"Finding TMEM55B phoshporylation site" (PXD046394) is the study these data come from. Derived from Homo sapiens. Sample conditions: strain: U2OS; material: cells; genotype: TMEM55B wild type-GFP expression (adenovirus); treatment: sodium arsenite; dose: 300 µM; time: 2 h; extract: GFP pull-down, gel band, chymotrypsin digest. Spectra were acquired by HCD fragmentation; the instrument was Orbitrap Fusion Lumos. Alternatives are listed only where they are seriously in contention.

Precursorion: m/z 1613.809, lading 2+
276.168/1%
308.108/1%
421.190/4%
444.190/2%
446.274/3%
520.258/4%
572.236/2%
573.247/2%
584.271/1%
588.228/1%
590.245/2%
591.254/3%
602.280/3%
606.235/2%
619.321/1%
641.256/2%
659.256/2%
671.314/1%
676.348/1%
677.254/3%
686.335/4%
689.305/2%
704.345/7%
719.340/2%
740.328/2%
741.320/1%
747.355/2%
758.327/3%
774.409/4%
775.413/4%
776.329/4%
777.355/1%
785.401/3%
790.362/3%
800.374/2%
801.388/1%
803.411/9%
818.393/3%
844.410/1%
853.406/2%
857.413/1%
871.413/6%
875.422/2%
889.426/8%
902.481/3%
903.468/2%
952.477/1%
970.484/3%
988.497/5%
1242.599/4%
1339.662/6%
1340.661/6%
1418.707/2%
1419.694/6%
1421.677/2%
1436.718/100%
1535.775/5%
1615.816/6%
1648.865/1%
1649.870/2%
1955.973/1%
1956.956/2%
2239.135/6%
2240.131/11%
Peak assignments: {"y2": 276.168, "y4": 446.274, "y7": 774.409, "y8": 903.468, "y11": 1242.599, "y12": 1339.662, "y13": 1436.718, "y14": 1535.775, "y15": 1648.865, "y17": 1955.973, "y20": 2239.135, "b8": 747.355, "b9": 818.393, "b10": 889.426, "b11": 988.497, "y13-18": 1418.707, "y13-17": 1419.694, "b9-18": 800.374, "b10-18": 871.413, "b11-18": 970.484, "internal-C[+57.0215]F": 308.108, "internal-C[+57.0215]FL": 421.190, "internal-PSVC[+57.0215]": 444.190, "internal-VC[+57.0215]FL": 520.258, "internal-PSVC[+57.0215]FL": 704.345, "y12 13C": 1340.661, "y15 13C": 1649.870, "y20 13C": 2240.131}
Candidates:
#1 VLSSSGSEAAVPSVC[+57.0215]FLVPPPNQEAQEAVTR - 90%
Formula: C139H224N38O48S; Calculated monoisotopic mass: 3225.5976 Da; Bond coverage: 14 of 30; Source protein: Plectin (PLEC, Q15149); Location: 978-1008; Taxon: Homo sapiens; Measured neutral mass: 3225.603 Da; Order not shown by the fragments: V1-E8, P12-V14, C15-F16, P21-Q23, A25-E27, A28-V29, T30-R31